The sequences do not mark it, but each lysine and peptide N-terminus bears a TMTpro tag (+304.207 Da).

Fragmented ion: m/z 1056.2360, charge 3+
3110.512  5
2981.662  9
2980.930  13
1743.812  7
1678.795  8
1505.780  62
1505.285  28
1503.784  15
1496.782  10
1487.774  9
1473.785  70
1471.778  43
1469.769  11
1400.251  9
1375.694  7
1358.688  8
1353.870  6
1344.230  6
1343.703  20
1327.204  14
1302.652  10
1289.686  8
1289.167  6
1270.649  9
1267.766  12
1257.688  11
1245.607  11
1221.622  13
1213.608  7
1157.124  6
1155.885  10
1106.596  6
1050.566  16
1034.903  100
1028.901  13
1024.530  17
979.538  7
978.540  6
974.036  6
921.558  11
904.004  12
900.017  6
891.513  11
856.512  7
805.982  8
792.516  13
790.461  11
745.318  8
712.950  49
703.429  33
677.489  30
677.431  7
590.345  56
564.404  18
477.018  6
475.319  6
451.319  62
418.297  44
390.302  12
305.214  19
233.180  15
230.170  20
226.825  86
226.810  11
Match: IGDISTSNEM(ox)STADAKEDLIK, 0.99
Mods: oxidation on M10 | Theoretical neutral mass: 3165.6897 Da | Error: -1.1 ppm | Intensity explained: 49% | Bonds covered: 18 of 20 | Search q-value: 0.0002
Annotated peaks:
y1 +K: 451.319
y2 +I: 564.404
y3 +L: 677.489
y4 +D: 792.516
y5 +E: 921.558
y6 +K: 1353.870
y6++: 677.431
y7++ +A: 712.950
y9++ +AD: 805.982
y10++ +T: 856.512
y11++ +S: 900.017
y18++: 1289.167
b1 +I: 418.297
b2 +G: 475.319
b3 +D: 590.345
b4 +I: 703.429
b5 +S: 790.461
b6 +T: 891.513
b7 +S: 978.540
b9 +NE: 1221.622
b18++: 1245.607
b20++ +LI: 1358.688
b14-CH4SO: 1678.795
a1: 390.302
precursor-CH4SO+++: 1034.903
precursor-NH3+++: 1050.566
intact tag: 305.214
b7 M+1: 979.538

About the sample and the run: Enzymatic digestion was performed using trypsin. Analysis was carried out on Orbitrap Fusion Lumos.